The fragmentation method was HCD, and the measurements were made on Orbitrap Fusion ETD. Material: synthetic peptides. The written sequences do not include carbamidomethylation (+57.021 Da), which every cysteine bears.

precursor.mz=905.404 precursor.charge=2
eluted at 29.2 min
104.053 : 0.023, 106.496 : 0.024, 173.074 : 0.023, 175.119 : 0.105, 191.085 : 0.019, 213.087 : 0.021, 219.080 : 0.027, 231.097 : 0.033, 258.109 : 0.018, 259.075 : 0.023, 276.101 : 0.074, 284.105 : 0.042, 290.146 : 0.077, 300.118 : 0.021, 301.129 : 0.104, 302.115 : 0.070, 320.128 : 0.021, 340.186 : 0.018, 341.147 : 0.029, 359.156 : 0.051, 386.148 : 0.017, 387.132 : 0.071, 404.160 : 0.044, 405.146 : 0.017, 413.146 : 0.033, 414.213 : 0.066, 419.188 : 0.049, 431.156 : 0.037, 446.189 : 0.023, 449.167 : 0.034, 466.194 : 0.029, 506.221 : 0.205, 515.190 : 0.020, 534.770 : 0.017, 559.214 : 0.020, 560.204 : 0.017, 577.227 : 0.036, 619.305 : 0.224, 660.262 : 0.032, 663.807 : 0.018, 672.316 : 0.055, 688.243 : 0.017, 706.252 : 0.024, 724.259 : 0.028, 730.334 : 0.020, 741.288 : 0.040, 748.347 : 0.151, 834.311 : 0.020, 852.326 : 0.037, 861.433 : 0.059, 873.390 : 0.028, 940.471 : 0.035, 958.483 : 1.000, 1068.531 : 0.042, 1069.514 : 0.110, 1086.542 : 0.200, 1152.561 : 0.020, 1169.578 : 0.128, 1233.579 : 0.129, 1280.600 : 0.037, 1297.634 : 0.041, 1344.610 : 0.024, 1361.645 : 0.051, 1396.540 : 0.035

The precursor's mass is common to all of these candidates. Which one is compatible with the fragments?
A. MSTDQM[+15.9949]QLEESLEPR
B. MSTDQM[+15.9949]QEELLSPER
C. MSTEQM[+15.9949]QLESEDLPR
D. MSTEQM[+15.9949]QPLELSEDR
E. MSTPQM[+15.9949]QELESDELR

D, namely MSTEQM[+15.9949]QPLELSEDR.

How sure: confident
Marked peaks:
104.053: imm M
175.119: y1
191.085: a2
213.087: internal-TE-H2O
219.080: b2
231.097: internal-TE
258.109: internal-EQ
276.101: internal-QM[+15.9949]
290.146: y2
302.115: b3-H2O
320.128: b3
340.186: internal-PLE
341.147: internal-TEQ-H2O
359.156: internal-TEQ
387.132: internal-EQM[+15.9949]-H2O
404.160: internal-QM[+15.9949]Q
405.146: internal-EQM[+15.9949]
419.188: y3
431.156: b4-H2O
446.189: internal-STEQ
449.167: b4
506.221: y4
534.770: y9-H2O 2+
559.214: b5-H2O
560.204: b5-NH3
577.227: b5
619.305: y5
660.262: b6-CH4SO
672.316: y11-H2O 2+
706.252: b6-H2O
724.259: b6
730.334: y6-H2O
748.347: y6
834.311: b7-H2O
852.326: b7
861.433: y7
940.471: y8-H2O
958.483: y8
1068.531: y9-H2O
1069.514: y9-NH3
1086.542: y9
1169.578: y10-CH4SO
1233.579: y10
1297.634: y11-CH4SO
1344.610: y11-NH3
1361.645: y11